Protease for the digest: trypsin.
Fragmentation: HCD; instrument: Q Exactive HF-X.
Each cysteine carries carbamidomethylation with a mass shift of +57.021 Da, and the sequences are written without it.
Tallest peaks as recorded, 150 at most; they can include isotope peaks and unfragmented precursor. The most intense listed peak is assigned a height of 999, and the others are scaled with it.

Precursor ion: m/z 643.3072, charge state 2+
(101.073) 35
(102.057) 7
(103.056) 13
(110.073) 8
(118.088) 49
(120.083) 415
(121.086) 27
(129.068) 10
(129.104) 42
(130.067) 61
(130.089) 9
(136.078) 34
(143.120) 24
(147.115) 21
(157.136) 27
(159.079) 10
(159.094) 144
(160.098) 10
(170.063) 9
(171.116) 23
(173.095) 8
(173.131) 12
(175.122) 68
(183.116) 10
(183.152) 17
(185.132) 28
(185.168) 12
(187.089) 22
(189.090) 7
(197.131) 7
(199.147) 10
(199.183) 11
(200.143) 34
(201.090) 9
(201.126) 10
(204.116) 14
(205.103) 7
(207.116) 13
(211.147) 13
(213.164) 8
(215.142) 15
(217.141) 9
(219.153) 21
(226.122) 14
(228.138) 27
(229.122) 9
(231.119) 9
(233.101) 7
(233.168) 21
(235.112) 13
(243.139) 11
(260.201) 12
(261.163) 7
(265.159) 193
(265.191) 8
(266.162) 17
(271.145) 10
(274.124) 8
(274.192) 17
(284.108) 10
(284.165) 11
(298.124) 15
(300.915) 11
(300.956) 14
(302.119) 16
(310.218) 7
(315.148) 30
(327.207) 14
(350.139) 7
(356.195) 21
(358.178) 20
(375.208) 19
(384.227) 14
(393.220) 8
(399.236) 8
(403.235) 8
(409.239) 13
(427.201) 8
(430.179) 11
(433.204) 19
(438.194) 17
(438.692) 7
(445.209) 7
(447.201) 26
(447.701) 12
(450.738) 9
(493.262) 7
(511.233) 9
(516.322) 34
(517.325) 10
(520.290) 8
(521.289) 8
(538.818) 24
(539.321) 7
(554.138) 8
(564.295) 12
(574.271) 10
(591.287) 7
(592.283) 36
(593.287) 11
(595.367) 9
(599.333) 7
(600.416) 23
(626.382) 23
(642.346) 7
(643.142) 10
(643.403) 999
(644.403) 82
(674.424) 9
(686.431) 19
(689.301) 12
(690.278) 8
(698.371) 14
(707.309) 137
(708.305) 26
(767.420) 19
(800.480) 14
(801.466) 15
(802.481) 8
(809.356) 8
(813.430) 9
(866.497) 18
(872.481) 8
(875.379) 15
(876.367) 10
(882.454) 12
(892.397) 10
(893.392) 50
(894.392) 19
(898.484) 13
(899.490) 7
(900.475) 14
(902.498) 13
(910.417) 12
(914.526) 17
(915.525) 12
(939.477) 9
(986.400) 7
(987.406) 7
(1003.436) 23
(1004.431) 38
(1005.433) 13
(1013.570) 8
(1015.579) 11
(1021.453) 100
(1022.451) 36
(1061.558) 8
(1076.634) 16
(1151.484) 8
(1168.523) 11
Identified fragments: imm. Q at 101.073, y1 at 118.088, imm. F at 120.083, imm. F isotope at 121.086, imm. W at 159.094, imm. W isotope at 160.098, internal SF-CO at 207.116, b2-NH3 at 226.122, internal SF at 235.112, y2 at 265.159, y2 isotope at 266.162, internal DW-CO at 274.124, internal DW at 302.119, internal WQ at 315.148, internal DSF at 350.139, b3 at 358.178, y3-H2O at 375.208, y3 at 393.220, b4-H2O at 427.201, internal DWQ at 430.179, b7-H2O^2+ at 438.194, b7-H2O^2+ isotope at 438.692, b4 at 445.209, b7^2+ at 447.201, b7^2+ isotope at 447.701, b8^2+ at 511.233, b5-H2O at 574.271, b5 at 592.283, b5 isotope at 593.287, b6-H2O at 689.301, b6-NH3 at 690.278, b6 at 707.309, b7-H2O at 875.379, b7-NH3 at 876.367, b7 at 893.392, b7 isotope at 894.392, y7-H2O at 910.417, b8-H2O at 1003.436, b8-NH3 at 1004.431, b8-NH3 isotope at 1005.433, b8 at 1021.453, b8 isotope at 1022.451, b9 at 1168.523
Possible identities:
* KNDSFDWQFV: 99%
Modifications: none; Chemical formula: C60H80N14O18; Monoisotopic mass: 1284.5775 Da; Precursor mass error: +17.4 ppm; Share of listed intensity explained: 39%; Bond coverage: 7 of 9; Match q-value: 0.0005; Measured neutral mass: 1284.600 Da